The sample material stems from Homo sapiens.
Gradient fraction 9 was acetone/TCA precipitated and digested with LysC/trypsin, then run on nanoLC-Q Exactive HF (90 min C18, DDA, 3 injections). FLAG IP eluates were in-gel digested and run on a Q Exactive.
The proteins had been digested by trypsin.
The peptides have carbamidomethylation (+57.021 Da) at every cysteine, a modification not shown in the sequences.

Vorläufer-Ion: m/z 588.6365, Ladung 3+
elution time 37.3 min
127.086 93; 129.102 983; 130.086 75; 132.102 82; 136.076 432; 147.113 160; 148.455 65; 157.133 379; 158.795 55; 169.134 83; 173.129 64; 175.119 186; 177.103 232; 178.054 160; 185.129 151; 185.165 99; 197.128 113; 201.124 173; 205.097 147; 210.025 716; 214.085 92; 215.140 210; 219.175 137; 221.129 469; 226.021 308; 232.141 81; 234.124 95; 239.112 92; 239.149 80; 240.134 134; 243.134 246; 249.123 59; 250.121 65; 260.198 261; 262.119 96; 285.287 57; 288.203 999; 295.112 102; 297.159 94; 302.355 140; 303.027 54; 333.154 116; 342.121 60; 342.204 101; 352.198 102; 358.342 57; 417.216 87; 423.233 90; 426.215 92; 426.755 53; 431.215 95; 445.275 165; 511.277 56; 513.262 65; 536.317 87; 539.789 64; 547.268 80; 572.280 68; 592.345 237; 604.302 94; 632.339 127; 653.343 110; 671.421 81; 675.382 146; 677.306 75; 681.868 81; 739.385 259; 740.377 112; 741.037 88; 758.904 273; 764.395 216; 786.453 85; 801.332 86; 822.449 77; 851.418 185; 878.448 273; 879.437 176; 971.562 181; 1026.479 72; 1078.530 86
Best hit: AITHLNNNFM[Oxidation]FGQKL (confident, 99%)
Mods: oxidation on M10; Monoisotopic mass: 1762.8825 Da; Share of listed intensity explained: 21%; Cleavages seen: 10 of 14; Protein: Heterogeneous nuclear ribonucleoprotein L (HNRNPL, P14866); Residues: 435-449; Species: Homo sapiens; Measured neutral mass: 1762.888 Da; Cleavage: one end was not made by the enzyme
Marked peaks: 132.102 = y1, 157.133 = a2, 185.129 = b2, 260.198 = y2, 423.233 = b4, 431.215 = b8-17^2+, 445.275 = y4, 513.262 = b9^2+, 536.317 = b5, 592.345 = y5, 632.339 = b6-18, 675.382 = y6-64, 739.385 = y6, 764.395 = b7, 822.449 = y7-64, 878.448 = b8